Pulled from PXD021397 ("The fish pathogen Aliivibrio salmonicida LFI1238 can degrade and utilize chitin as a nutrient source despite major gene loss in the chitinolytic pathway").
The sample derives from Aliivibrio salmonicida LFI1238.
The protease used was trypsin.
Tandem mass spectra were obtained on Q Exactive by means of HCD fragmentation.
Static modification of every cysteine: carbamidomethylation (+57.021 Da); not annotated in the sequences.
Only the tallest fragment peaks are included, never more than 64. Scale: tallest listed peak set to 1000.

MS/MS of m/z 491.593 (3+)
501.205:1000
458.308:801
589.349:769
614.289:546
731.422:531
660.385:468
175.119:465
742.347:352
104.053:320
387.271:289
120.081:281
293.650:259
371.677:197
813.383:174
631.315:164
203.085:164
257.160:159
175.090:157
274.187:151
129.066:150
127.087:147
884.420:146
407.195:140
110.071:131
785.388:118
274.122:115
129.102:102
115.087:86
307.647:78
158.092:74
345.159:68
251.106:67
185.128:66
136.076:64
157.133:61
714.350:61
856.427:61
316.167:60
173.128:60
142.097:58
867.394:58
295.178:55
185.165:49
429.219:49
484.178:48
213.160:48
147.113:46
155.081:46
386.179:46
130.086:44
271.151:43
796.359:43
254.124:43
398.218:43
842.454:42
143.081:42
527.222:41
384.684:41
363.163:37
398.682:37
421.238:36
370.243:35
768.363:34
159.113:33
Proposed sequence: NRDDLQAAMAIVR [secure, 99%]
Modifications: none
Formula: C60H105N21O20S
Intensity explained: 82%
Bonds covered: 11 of 12
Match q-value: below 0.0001
Source protein: Nucleotide-binding protein VSAL_I1728 (VSAL_I1728, B6EN03)
Position in protein: 133-145
Stretches of unproven order: N1-R2
Marked peaks: immonium M = 104.05; internal AA-CO = 115.09; internal AA = 143.08; internal AI-CO = 157.13; y1-NH3 = 158.09; internal AM-CO = 175.09; y1 = 175.12; internal AI = 185.13; internal IV-CO = 185.17; internal AM = 203.09; internal IV = 213.16; b4(2+) = 251.11; b2-NH3 = 254.12; y2-NH3 = 257.16; b2 = 271.15; internal AAM = 274.12; y2 = 274.19; y5(2+) = 295.18; b5(2+) = 307.65; internal MAI = 316.17; internal AAMA = 345.16; b6-NH3(2+) = 363.16; y3-NH3 = 370.24; b6(2+) = 371.68; b3 = 386.18; y3 = 387.27; b7-NH3(2+) = 398.68; b7(2+) = 407.20; y4 = 458.31; b4-NH3 = 484.18; b4 = 501.21; y5 = 589.35; b5 = 614.29; y6 = 660.39; a6 = 714.35; y7 = 731.42; b6 = 742.35; a7 = 785.39; b7-NH3 = 796.36; b7 = 813.38; y8-NH3 = 842.45; a8 = 856.43; b8-NH3 = 867.39; b8 = 884.42